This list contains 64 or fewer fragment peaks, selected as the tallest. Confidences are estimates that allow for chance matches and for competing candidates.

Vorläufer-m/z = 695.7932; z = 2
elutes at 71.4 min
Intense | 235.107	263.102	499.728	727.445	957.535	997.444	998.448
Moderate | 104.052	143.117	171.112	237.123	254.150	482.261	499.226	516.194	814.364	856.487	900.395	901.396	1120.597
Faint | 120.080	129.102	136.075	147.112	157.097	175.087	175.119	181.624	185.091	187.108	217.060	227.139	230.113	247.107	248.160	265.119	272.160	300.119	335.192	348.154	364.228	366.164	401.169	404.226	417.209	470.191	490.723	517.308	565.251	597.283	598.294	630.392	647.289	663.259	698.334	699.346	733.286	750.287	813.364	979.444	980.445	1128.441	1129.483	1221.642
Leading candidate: DFMPSDTDFSTK
Match confidence: secure
Competing matches: none
PTMs: none
Calculated monoisotopic mass: 1389.5758 Da
Bond coverage: 10 of 11
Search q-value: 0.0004
Observed mass: 1389.572 Da
Residues whose order the peaks leave open: D1-F2
Marked peaks: immonium M 104.052, immonium F 120.080, y1-H2O+ 129.102, y1+ 147.112, a2+ 235.107, y2+ 248.160, b2+ 263.102, PSD internal 300.119, y3+ 335.192, PSDT internal 401.169, y4+ 482.261, y9++ 499.226, PSDTD internal 516.194, y5+ 597.283, PSDTDF internal 663.259, y6+ 698.334, y7+ 813.364, y8+ 900.395, y9-H2O+ 979.444, y9+ 997.444

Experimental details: The material is from Arabidopsis thaliana. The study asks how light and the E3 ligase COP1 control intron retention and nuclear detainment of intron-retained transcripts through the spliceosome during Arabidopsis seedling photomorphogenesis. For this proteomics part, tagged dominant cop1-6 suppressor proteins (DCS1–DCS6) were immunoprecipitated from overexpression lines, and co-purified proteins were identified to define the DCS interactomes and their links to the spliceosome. Experimental condition: genotype: DCS2 overexpression (YFP tag); treatment: immunoprecipitation bait DCS2 (YFP tag). The protein sample was treated with trypsin for digestion. Precursors were fragmented using HCD; instrument: Orbitrap Fusion.